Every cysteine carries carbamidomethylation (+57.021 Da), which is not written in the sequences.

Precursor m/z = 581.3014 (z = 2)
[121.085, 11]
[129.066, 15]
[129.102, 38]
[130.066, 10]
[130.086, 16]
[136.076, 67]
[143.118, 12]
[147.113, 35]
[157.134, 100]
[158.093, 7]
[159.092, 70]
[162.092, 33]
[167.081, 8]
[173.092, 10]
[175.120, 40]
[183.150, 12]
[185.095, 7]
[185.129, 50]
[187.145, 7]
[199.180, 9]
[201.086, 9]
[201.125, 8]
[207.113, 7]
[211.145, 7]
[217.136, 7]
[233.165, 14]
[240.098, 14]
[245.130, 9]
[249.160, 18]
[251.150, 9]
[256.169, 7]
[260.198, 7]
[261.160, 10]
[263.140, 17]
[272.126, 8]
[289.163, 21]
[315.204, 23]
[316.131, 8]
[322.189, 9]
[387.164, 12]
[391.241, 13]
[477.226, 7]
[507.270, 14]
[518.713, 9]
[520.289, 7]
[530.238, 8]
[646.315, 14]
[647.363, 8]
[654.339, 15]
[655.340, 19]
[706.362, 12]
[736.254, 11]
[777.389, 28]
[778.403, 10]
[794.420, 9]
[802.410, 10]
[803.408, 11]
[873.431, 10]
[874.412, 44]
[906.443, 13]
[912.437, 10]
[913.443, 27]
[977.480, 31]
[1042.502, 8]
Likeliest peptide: ALAEAWEMLK, 99%
Elemental formula: C53H84N12O15S; Precursor mass error: -1.5 ppm; Backbone bonds with an ion: 8 of 9; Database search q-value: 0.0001; Neutral mass: 1160.588 Da
Fragment matches:
129.102 y1-18
130.086 y1-17
147.113 y1
157.134 a2
159.092 immonium W
185.129 b2
256.169 b3
260.198 y2
272.126 int. AEA
391.241 y3
520.289 y4
706.362 y5
777.389 y6
906.443 y7
977.480 y8

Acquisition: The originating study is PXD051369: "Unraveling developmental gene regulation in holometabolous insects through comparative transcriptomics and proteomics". Sampled organism(s): Bombyx mori. Conditions of this sample: material: whole animal; time: egg, freshly laid (white); stage: egg. The peptides come from proteins digested with trypsin. MS2 spectra: HCD, acquired on Orbitrap Exploris 480.